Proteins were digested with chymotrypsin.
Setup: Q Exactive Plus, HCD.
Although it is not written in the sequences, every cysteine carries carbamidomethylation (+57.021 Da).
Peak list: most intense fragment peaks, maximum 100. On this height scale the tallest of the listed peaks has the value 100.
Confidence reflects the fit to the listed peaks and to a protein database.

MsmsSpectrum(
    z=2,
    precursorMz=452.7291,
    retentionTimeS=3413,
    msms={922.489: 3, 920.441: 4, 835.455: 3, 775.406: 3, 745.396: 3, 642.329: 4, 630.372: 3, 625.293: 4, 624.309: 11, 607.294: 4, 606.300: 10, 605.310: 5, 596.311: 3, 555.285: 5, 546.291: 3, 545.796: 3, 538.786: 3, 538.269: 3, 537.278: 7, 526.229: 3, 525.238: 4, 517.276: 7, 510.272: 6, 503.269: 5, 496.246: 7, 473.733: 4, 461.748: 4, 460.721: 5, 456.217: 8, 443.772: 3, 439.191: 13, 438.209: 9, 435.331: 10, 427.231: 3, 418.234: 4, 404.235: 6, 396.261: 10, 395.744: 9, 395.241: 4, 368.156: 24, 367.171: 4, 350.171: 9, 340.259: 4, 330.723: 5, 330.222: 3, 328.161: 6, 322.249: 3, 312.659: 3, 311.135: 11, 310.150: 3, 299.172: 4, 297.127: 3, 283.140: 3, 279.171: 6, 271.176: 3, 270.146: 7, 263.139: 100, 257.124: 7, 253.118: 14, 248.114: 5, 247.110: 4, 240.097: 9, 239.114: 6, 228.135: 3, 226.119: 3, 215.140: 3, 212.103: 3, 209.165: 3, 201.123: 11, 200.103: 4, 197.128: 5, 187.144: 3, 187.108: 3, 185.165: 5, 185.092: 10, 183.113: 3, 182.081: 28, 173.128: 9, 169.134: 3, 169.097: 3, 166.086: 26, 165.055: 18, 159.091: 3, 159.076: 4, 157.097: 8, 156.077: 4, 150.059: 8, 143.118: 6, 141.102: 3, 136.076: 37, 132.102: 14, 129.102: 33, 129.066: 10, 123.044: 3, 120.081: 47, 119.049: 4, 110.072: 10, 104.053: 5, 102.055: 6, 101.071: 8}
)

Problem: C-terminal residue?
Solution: Phenylalanine, i.e. F.

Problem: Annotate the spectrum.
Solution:
m/z 166.086: y1 +F
m/z 263.139: y2 +P
m/z 350.171: y3 +S
m/z 257.124: b2 +QQ
m/z 328.161: b3 +A
m/z 456.217: b5 +GA
m/z 555.285: b6 +V
m/z 239.114: b2-H2O
m/z 240.097: b2-NH3
m/z 310.150: b3-H2O
m/z 311.135: b3-NH3
m/z 367.171: b4-H2O
m/z 368.156: b4-NH3
m/z 438.209: b5-H2O
m/z 439.191: b5-NH3
m/z 537.278: b6-H2O
m/z 624.309: b7-H2O
m/z 625.293: b7-NH3
m/z 101.071: a1
m/z 200.103: int(AGA)
m/z 228.135: int(GAV)
m/z 299.172: int(AGAV)
m/z 120.081: imm(F)

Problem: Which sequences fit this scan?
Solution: QQAGAVSPF - 99%

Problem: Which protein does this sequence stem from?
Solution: Myeloid leukemia factor 2 (MLF2, Q15773), residues 59 to 67.

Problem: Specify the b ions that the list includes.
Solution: b2, b3, b5 and b6.

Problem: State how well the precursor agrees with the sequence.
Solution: The calculated m/z is 452.7298, so the error is -1.5 ppm.

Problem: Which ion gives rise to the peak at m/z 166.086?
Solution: For m/z 166.086, the assignment is y1: the last residue (F), charge 1+.